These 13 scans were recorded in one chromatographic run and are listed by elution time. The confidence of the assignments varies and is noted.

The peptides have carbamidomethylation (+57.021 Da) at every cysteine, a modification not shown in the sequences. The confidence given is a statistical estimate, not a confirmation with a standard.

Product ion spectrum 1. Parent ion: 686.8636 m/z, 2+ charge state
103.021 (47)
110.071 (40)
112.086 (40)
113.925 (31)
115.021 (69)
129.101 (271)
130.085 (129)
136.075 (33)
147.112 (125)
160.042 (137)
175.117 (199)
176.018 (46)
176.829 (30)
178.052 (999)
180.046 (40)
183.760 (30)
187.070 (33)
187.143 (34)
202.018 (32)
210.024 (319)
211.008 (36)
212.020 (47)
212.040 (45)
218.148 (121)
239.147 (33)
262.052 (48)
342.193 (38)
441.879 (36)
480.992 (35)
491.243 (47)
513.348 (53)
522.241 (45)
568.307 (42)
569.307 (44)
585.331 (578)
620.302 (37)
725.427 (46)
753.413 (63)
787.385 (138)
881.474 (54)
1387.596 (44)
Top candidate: RVLTDPAQSGEAK as its M+1 isotope (prob. 90%)
What each peak is: 112.09 is imm R-NH3 | 129.10 is y1-H2O | 130.09 is y1-NH3 | 147.11 is y1 | 218.15 is y2 | 239.15 is b2-NH3 | 491.24 is y5 | 568.31 is b5-NH3 | 569.31 is b5-NH3 iso1 | 585.33 is b5 | 725.43 is a7 | 753.41 is b7 | 787.39 is y8 | 881.47 is b8

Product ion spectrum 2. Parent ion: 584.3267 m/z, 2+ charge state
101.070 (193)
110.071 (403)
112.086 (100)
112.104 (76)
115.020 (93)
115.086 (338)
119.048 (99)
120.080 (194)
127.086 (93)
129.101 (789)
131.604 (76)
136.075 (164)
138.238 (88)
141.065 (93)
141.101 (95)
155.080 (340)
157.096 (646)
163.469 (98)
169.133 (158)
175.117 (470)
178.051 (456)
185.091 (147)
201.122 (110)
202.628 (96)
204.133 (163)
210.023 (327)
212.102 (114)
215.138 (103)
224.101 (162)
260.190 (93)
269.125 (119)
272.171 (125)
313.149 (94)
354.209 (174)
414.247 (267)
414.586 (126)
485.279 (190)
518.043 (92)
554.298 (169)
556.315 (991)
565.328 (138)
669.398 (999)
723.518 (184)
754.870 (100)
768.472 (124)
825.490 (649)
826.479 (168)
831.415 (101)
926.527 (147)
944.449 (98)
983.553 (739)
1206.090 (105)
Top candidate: SPGTGVIAGGPVR (prob. 99%)
What each peak is: 112.09 is imm R-NH3 | 127.09 is internal PG-CO | 155.08 is internal PG | 157.10 is a2 | 175.12 is y1 | 185.09 is b2 | 212.10 is internal GGP | 224.10 is b3-H2O | 313.15 is internal PGTG | 354.21 is y3-NH3 | 485.28 is y5 | 556.32 is y6 | 669.40 is y7 | 768.47 is y8 | 825.49 is y9 | 926.53 is y10 | 983.55 is y11

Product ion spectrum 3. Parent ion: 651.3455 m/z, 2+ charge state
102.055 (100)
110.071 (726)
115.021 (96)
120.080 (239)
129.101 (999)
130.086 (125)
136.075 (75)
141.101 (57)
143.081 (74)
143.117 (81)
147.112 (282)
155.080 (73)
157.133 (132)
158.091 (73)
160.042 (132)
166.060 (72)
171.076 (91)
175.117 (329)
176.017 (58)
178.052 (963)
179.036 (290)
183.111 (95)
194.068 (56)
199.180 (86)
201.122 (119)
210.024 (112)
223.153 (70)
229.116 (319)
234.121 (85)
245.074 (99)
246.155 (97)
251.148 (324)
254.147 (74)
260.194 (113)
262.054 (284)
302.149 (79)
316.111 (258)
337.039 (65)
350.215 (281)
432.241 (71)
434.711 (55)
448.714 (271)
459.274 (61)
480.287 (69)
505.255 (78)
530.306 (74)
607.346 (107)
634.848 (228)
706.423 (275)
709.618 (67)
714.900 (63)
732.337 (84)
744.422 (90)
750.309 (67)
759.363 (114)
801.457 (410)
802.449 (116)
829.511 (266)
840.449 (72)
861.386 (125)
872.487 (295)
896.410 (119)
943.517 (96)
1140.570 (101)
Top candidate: LDEAAGTLAAAAAR as its M+1 isotope (prob. 99%)
What each peak is: 102.06 is imm E | 158.09 is y1-NH3 | 175.12 is y1 | 201.12 is a2 | 229.12 is b2 | 246.16 is y2 | 459.27 is y5 | 530.31 is y6 | 744.42 is y8 | 801.46 is y9 | 872.49 is y10 | 943.52 is y11

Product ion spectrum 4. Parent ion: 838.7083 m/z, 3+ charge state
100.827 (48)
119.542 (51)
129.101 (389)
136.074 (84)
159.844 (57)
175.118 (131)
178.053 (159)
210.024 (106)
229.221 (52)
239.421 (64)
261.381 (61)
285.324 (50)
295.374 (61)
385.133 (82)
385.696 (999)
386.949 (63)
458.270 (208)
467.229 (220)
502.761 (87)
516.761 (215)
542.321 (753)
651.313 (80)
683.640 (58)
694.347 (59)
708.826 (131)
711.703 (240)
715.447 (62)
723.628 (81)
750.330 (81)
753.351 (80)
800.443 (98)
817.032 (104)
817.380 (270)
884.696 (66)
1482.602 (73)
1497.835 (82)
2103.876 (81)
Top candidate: RRGGEVDYVPGDDVDYM(+15.99)DVSPR as its M+1 isotope (prob. 90%)
What each peak is: 136.07 is imm Y | 175.12 is y1 | 385.13 is internal PGDD | 385.70 is b7²⁺ | 458.27 is y4 | 467.23 is b8²⁺ | 516.76 is b9²⁺ | 651.31 is b12²⁺ | 708.83 is b13²⁺ | 753.35 is b7-NH3

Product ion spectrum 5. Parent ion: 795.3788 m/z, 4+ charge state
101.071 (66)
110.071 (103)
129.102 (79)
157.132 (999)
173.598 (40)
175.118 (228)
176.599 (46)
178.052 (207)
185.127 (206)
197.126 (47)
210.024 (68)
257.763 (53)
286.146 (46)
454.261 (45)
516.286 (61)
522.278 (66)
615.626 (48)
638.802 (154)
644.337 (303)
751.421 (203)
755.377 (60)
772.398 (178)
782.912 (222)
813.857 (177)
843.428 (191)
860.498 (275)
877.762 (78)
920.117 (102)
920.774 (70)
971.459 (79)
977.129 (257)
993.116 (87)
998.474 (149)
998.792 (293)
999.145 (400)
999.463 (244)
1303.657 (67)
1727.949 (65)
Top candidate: AIGDQGM(+15.99)LHSYERREDFAEIAQQNVQR as its M+1 isotope (prob. 85%)
What each peak is: 101.07 is imm Q | 110.07 is imm H | 157.13 is a2 | 175.12 is y1 | 185.13 is b2 | 286.15 is y2-NH3 | 516.29 is y4 | 644.34 is y5 | 755.38 is y6-NH3 | 772.40 is y6 | 843.43 is y7 | 998.47 is y25³⁺ | 1303.66 is y11

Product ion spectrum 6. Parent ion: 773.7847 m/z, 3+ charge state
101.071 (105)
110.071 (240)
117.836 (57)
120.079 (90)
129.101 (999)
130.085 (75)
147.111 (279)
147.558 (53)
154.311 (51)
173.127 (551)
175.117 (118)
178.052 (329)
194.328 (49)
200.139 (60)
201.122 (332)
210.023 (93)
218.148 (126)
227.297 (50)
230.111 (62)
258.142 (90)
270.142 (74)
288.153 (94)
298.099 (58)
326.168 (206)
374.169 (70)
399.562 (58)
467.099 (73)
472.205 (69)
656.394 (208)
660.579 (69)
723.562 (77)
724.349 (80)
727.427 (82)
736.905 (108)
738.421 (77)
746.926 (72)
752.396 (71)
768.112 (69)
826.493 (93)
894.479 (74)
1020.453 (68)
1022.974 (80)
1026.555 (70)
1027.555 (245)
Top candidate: TVSVKGPKGSLTHTVVAPIDIAK as its M+1 isotope (prob. 90%)
What each peak is: 110.07 is imm H | 129.10 is y1-H2O | 130.09 is y1-NH3 | 147.11 is y1 | 173.13 is a2 | 200.14 is y2-H2O | 201.12 is b2 | 218.15 is y2 | 258.14 is internal GSL | 270.14 is b3-H2O | 288.15 is b3 | 326.17 is internal PID | 656.39 is y6 | 727.43 is y7 | 746.93 is b15²⁺ | 826.49 is y8

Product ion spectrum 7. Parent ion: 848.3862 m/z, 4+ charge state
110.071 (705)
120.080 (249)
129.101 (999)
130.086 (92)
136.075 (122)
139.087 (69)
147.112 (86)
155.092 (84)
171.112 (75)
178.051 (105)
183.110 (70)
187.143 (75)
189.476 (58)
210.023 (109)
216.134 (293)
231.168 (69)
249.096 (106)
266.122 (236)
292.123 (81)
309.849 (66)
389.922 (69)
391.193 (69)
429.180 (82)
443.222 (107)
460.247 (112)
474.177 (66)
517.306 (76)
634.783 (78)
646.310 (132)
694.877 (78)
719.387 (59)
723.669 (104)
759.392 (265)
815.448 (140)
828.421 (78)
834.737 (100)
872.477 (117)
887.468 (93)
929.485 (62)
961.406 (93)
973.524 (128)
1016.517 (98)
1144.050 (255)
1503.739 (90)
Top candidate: HQYVDGFNIEMNHDDEDQTKTLLADQGGAK as its M+1 isotope (prob. 85%)
What each peak is: 110.07 is imm H | 120.08 is imm F | 129.10 is y1-H2O | 130.09 is y1-NH3 | 136.08 is imm Y | 147.11 is y1 | 249.10 is b2-NH3 | 266.12 is b2 | 391.19 is internal QYV | 429.18 is b3 | 443.22 is y5-NH3 | 460.25 is y5 | 474.18 is internal EDQT | 646.31 is y7 | 759.39 is y8 | 872.48 is y9 | 961.41 is b8 | 973.52 is y10

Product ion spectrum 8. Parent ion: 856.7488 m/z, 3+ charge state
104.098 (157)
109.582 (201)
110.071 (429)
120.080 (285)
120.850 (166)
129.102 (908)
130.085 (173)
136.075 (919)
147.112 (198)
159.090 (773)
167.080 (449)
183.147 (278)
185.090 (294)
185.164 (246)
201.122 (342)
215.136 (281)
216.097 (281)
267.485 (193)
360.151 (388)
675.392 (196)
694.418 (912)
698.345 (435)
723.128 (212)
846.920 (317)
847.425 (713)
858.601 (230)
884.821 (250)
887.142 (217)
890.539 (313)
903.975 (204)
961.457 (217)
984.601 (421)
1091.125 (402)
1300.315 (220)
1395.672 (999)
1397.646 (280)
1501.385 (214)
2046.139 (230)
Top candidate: TNSGWTDLPSLPFDYDKELVGGR as its M+1 isotope (prob. 60%)
What each peak is: 120.08 is imm F | 136.08 is imm Y | 159.09 is imm W | 216.10 is b2 | 360.15 is b4 | 698.35 is y12²⁺ | 846.92 is y15²⁺ | 847.43 is y15²⁺ iso1 | 1395.67 is y12

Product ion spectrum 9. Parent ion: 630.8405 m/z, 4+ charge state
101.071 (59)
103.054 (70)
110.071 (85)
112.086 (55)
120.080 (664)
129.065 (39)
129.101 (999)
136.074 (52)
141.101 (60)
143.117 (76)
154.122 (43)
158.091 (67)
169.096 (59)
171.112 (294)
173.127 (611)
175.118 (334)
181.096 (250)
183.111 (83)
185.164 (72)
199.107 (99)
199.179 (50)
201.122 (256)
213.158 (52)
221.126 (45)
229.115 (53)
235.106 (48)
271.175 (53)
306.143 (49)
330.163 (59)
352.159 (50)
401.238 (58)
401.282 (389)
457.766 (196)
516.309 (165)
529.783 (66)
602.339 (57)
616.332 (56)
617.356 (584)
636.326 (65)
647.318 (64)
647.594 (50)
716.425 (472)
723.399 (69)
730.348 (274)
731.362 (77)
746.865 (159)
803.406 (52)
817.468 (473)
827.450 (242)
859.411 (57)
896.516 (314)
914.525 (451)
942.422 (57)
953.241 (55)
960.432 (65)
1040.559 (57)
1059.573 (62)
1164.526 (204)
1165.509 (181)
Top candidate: SLKPDRFVDETFGLPTVTDILR as its M+1 isotope (prob. 90%)
What each peak is: 112.09 is imm R-NH3 | 120.08 is imm F | 143.12 is internal GL-CO | 158.09 is y1-NH3 | 171.11 is internal GL | 173.13 is a2 | 175.12 is y1 | 181.10 is internal PT-H2O | 183.11 is b2-H2O | 199.11 is internal PT | 201.12 is b2 | 229.12 is internal DI | 271.18 is y2-NH3 | 306.14 is internal TFG | 330.16 is internal TDI | 401.28 is y3 | 457.77 is y8²⁺ | 516.31 is y4 | 529.78 is b9²⁺ | 617.36 is y5 | 716.43 is y6 | 730.35 is internal PDRFVD | 746.87 is b13²⁺ | 803.41 is b14²⁺ | 817.47 is y7 | 896.52 is y8-H2O | 914.53 is y8 | 1040.56 is b9-H2O

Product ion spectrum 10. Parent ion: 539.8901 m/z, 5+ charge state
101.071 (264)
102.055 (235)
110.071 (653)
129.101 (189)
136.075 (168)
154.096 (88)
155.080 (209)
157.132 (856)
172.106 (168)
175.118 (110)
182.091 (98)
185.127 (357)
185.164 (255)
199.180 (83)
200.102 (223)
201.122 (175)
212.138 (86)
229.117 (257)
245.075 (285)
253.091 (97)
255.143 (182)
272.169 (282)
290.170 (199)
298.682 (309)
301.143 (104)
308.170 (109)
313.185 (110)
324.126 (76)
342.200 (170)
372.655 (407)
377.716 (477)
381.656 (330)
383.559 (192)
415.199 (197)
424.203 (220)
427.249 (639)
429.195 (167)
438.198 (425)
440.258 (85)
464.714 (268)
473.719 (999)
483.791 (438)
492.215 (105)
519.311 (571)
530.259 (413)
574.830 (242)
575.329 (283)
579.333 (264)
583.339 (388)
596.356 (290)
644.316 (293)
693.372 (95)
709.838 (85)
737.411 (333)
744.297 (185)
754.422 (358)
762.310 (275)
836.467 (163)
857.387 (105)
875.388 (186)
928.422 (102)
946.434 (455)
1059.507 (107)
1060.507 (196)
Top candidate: EGHSVHDIALLDELQAIVGTPARPR as its M+1 isotope (prob. 99%)
What each peak is: 101.07 is imm Q | 102.06 is a1 | 110.07 is imm H | 157.13 is internal IA-CO | 172.11 is internal QA-CO | 175.12 is y1 | 185.13 is internal IA | 200.10 is internal QA | 201.12 is internal DI-CO | 229.12 is internal DI | 245.08 is internal DE | 253.09 is internal HD | 255.14 is y2-NH3 | 272.17 is y2 | 290.17 is y5-NH3²⁺ | 298.68 is y5²⁺ | 313.19 is internal LQA | 324.13 is b3 | 342.20 is internal LLD | 372.66 is b7-H2O²⁺ | 377.72 is y7²⁺ | 381.66 is b7²⁺ | 427.25 is y8²⁺ | 429.20 is b8-H2O²⁺ | 438.20 is b8²⁺ | 464.71 is b9-H2O²⁺ | 473.72 is b9²⁺ | 483.79 is y9²⁺ | 492.22 is b5-H2O | 519.31 is y10²⁺ | 530.26 is b10²⁺ | 574.83 is y11-NH3²⁺ | 575.33 is y11-NH3²⁺ iso1 | 579.33 is y5-NH3 | 583.34 is y11²⁺ | 596.36 is y5 | 644.32 is b12²⁺ | 744.30 is b7-H2O | 754.42 is y7 | 762.31 is b7 | 836.47 is y8-NH3 | 857.39 is b8-H2O | 875.39 is b8 | 928.42 is b9-H2O | 946.43 is b9 | 1059.51 is b10 | 1060.51 is b10 iso1

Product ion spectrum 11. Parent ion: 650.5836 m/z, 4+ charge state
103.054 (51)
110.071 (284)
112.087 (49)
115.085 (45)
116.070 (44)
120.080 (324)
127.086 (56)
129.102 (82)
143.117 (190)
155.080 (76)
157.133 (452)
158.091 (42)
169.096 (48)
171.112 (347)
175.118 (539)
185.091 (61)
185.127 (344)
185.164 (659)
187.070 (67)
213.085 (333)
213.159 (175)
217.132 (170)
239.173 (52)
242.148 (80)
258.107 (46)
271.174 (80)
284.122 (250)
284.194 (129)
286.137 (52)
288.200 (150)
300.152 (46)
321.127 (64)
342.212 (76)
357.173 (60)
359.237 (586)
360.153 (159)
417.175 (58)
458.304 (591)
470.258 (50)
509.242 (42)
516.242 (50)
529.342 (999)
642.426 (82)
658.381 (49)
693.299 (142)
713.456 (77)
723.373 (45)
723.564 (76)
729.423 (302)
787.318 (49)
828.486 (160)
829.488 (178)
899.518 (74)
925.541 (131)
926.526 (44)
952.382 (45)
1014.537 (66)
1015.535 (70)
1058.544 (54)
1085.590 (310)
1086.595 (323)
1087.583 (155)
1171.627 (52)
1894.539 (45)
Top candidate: VGPFDCEFVAVNHSIPDALAVAIR as its M+2 isotope (prob. 90%)
What each peak is: 110.07 is imm H | 112.09 is imm R-NH3 | 120.08 is imm F | 127.09 is internal GP-CO | 129.10 is a2 | 143.12 is internal VA-CO | 155.08 is internal GP | 157.13 is internal AL-CO | 158.09 is y1-NH3 | 171.11 is internal VA | 175.12 is y1 | 185.09 is internal PD-CO | 185.13 is internal AL | 187.07 is internal DA | 213.09 is internal PD | 242.15 is internal AVA | 271.17 is y2-NH3 | 284.12 is internal PDA | 284.19 is internal LAV | 288.20 is y2 | 300.15 is internal DAL | 342.21 is y3-NH3 | 359.24 is y3 | 360.15 is internal PFD | 417.18 is internal GPFD | 458.30 is y4 | 516.24 is b5 | 529.34 is y5 | 642.43 is y6 | 713.46 is y7 | 828.49 is y8 | 829.49 is y8 iso1 | 925.54 is y9 | 952.38 is b8

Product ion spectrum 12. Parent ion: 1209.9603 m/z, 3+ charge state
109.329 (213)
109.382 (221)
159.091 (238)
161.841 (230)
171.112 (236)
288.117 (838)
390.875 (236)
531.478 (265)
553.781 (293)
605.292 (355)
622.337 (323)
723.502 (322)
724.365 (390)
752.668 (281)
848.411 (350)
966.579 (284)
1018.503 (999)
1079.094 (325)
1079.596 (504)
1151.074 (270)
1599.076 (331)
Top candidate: TGEVLSVAVGEGYLGRVVDPLGNPIDGLGEIETSGR as its M+2 isotope (prob. 60%)
What each peak is: 288.12 is b3 | 848.41 is y8 | 1018.50 is y10

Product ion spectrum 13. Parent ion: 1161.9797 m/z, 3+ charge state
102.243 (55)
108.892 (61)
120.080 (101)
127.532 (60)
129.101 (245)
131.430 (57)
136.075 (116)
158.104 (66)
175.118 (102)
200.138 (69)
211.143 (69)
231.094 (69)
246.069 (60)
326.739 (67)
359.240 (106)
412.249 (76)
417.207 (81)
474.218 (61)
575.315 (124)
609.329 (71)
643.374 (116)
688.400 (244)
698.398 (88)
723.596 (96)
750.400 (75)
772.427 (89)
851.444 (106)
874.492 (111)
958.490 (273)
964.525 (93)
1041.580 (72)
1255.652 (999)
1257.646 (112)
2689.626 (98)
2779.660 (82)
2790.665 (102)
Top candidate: YAGGILIVSPTPLLVAYTEGVLPSLGEEGQVAIR as its M+1 isotope (prob. 60%)
What each peak is: 136.08 is imm Y | 175.12 is y1 | 211.14 is internal PL | 231.09 is internal TE | 359.24 is y3 | 575.32 is b6 | 688.40 is b7 | 772.43 is y7 | 874.49 is b9 | 958.49 is y9 | 1255.65 is y12

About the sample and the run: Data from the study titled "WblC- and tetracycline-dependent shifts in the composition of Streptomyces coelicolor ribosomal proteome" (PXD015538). Taxonomy: Streptomyces coelicolor A3(2). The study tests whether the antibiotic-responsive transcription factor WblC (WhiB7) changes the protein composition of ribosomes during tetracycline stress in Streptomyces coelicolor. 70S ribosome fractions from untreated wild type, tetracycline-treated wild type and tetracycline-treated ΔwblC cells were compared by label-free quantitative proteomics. YEME cultures treated with 0.25 µg/ml tetracycline for 2 h; 70S ribosomes purified by sucrose gradient, urea denatured, reduced, alkylated, trypsin digested, C18 cleaned; nanoLC C18 100 min gradient, Q Exactive HCD, label-free quantification in MaxQuant. Experimental condition: strain: A3(2); material: 70S ribosome fraction; genotype: wild type; treatment: untreated. The digestion used trypsin. The peptide ions were fragmented by HCD; the mass spectrometer was Q Exactive.